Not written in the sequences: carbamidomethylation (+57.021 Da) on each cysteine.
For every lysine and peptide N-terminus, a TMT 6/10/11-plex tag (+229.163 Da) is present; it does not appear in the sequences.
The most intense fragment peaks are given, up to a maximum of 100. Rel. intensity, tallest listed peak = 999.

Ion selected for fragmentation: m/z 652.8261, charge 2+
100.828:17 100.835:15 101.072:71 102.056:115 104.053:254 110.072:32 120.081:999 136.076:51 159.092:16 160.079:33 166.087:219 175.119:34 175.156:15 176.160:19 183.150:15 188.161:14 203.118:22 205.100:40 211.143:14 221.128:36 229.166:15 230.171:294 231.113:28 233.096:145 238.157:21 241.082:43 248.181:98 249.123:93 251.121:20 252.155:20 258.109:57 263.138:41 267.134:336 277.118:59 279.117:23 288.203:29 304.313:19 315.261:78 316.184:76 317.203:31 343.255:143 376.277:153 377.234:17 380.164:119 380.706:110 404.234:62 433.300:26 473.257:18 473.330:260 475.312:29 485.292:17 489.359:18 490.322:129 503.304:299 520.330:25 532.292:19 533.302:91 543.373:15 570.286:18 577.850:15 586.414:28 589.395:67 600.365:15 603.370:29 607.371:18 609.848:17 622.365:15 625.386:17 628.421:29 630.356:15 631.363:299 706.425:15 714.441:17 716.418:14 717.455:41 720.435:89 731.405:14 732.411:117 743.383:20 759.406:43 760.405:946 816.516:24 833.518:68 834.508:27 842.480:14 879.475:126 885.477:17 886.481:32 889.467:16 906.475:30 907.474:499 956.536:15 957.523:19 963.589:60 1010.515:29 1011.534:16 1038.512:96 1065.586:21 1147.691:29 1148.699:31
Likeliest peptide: SSVQEFMTF [high, 99%]
Modified residues: only the fixed ones
Chemical formula: C56[13C]4H90N11[15N]O18S
Theoretical neutral mass: 1303.6321 Da
Bonds covered: 8 of 8
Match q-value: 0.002
Source protein: Synaptobrevin homolog YKT6 (Ykt6, Q5EGY4)
Species: Rattus norvegicus
Cleavage: one end was not made by the enzyme
Peak identities: imm. Q = 101.07 | imm. E = 102.06 | imm. M = 104.05 | imm. F = 120.08 | y1 = 166.09 | int(MT-CO) = 205.10 | tag ion = 230.17 | int(MT) = 233.10 | y2-H2O = 249.12 | int(FM-CO) = 251.12 | int(QE) = 258.11 | y2 = 267.13 | int(EF) = 277.12 | int(FM) = 279.12 | b1 = 317.20 | y3-H2O = 380.16 | b2 = 404.23 | a3 = 475.31 | b3-H2O = 485.29 | b3 = 503.30 | a4 = 603.37 | b4 = 631.36 | a5 = 732.41 | b5-NH3 = 743.38 | b5 = 760.41 | a6 = 879.48 | b6-H2O = 889.47 | b6 = 907.47 | a7 = 1010.52 | b7 = 1038.51

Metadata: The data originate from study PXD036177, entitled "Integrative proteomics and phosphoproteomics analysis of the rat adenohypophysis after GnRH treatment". Sample source (organism): Rattus norvegicus. Sample details: material: adenohypophysis; multiplexed conditions: negative control and GnRH (gonadorelin) treated. Proteins were digested with trypsin. Mass spectrometer: Q Exactive HF. Fragmentation method: HCD.